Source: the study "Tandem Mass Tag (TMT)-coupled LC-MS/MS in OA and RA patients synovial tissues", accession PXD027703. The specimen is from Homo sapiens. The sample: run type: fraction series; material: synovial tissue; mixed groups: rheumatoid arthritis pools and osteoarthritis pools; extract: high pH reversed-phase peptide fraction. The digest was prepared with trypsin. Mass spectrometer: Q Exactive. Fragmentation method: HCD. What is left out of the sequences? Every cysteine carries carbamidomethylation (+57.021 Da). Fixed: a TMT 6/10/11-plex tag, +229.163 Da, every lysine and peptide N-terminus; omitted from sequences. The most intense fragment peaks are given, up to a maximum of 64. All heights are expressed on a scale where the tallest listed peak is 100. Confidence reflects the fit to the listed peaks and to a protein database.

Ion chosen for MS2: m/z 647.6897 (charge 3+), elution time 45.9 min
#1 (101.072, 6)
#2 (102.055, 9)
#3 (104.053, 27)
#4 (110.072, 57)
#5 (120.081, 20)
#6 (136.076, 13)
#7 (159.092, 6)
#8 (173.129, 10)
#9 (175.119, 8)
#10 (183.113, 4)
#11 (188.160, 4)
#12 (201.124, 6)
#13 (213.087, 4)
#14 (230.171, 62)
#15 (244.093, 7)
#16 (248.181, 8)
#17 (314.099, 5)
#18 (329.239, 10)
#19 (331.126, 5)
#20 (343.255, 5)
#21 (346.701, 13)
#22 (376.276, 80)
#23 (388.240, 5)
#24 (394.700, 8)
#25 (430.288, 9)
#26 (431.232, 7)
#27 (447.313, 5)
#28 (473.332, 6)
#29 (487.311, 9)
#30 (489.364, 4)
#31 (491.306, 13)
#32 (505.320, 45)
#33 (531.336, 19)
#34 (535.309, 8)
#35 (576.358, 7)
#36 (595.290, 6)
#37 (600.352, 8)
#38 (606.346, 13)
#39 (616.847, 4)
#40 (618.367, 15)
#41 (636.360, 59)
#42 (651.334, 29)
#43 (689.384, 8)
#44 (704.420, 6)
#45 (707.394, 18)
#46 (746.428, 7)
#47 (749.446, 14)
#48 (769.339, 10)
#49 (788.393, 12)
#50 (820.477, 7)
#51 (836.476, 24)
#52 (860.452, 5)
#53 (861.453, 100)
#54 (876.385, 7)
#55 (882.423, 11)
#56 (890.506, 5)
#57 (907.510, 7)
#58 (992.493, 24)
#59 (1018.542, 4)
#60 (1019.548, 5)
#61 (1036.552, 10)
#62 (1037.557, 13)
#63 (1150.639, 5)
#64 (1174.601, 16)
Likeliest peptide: VTTSQDMLSIMEK
Estimated probability: 99%
Formula: C77[13C]8H147N17[15N]2O27S2; Calculated monoisotopic mass: 1940.0364 Da; Precursor mass error: +5.6 ppm; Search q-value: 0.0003; From protein: Plasma protease C1 inhibitor (SERPING1, P05155); Protein positions: 403-415; Protein's organism: Homo sapiens
Fragment matches: 376.28 = y1, 505.32 = y2, 636.36 = y3, 749.45 = y4, 836.48 = y5, 329.24 = b1, 430.29 = b2, 531.34 = b3, 618.37 = b4, 746.43 = b5, 861.45 = b6, 992.49 = b7, 487.31 = y2-H2O, 600.35 = b4-H2O, 1174.60 = b9-H2O, 173.13 = LS-CO internal, 183.11 = LS-H2O internal, 201.12 = LS internal, 244.09 = QD internal, 331.13 = SQD internal, 101.07 = imm Q, 102.06 = imm E, 104.05 = imm M, 230.17 = whole tag
Another precursor seems to contribute: GTFATLSELHCDK [z=3] - 388.24 = b2, 491.31 = y2, 535.31 = b3, 606.35 = b4, 651.33 = y3, 707.39 = b5, 788.39 = y4, 820.48 = b6, 907.51 = b7, 1036.55 = b8